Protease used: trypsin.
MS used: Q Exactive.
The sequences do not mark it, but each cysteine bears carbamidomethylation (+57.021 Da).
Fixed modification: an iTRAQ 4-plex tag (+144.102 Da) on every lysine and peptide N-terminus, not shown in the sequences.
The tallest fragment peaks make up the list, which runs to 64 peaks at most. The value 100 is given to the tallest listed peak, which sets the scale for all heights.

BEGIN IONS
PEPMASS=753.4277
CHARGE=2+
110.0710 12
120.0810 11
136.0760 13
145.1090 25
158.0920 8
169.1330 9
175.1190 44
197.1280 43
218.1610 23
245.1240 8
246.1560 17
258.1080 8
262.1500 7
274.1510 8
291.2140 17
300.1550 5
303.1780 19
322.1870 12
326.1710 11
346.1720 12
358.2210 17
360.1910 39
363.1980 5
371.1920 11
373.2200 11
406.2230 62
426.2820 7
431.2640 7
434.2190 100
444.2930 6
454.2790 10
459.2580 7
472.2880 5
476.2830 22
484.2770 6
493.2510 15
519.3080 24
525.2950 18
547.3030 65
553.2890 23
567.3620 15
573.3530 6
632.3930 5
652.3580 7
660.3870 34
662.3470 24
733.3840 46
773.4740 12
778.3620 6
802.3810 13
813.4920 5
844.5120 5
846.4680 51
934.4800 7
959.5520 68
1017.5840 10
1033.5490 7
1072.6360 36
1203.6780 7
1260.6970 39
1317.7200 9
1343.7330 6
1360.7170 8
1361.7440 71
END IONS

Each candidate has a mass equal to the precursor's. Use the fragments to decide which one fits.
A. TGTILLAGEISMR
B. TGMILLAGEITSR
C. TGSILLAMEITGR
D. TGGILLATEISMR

Chosen: B (TGMILLAGEITSR).

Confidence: very high
Assigned peaks:
175.1190  y1
262.1500  y2
363.1980  y3
476.2830  y4
662.3470  y6
733.3840  y7
846.4680  y8
959.5520  y9
1072.6360  y10
1203.6780  y11
1260.6970  y12
246.1560  b1
303.1780  b2
434.2190  b3
547.3030  b4
660.3870  b5
773.4740  b6
844.5120  b7
158.0920  y1-NH3
245.1240  y2-NH3
346.1720  y3-NH3
459.2580  y4-NH3
218.1610  a1
406.2230  a3
519.3080  a4
632.3930  a5
258.1080  internal AGE
300.1550  internal GEI
371.1920  internal LAGE
145.1090  whole tag